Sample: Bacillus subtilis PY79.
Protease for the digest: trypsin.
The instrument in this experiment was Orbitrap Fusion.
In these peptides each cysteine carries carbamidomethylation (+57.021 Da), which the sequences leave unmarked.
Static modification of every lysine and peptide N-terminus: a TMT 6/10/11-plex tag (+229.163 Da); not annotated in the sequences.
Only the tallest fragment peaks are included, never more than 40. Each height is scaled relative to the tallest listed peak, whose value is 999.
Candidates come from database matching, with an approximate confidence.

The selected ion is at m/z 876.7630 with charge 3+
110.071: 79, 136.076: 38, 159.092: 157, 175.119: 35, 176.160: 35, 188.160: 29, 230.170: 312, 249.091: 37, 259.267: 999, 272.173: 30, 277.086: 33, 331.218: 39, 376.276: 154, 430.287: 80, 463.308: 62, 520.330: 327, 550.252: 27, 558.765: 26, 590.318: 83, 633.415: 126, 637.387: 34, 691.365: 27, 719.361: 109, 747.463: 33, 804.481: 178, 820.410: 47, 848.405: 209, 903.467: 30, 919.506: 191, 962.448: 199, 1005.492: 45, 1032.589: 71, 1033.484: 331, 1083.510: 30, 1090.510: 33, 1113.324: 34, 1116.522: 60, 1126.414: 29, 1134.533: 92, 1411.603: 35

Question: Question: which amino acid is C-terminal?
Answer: It is lysine (K).

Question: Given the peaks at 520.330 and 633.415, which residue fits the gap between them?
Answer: Between the peaks lies a gap of 113.085, matching leucine or isoleucine (L/I), for which the residue mass is 113.084.

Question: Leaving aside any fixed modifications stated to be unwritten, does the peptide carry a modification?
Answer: Yes. Modification(s): oxidation on M9.

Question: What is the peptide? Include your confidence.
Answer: TVCEENATM[Oxidation]EWIDGNIGSK (prob. 99%)

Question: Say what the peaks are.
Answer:
376.276,y1
463.308,y2
520.330,y3
633.415,y4
747.463,y5
804.481,y6
919.506,y7
1032.589,y8
331.218,b1
430.287,b2
590.318,b3
719.361,b4
848.405,b5
962.448,b6
1033.484,b7
1134.533,b8
1116.522,b8-H2O
691.365,a4
820.410,a5
1005.492,a7
249.091,internal-TM[Oxidation]
277.086,internal-M[Oxidation]E
159.092,imm W
230.170,whole tag

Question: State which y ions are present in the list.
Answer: y1, y2, y3, y4, y5, y6, y7 and y8.

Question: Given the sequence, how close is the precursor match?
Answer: Calc. m/z 876.7610, error +2.2 ppm.

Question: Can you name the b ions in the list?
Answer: b1, b2, b3, b4, b5, b6, b7 and b8.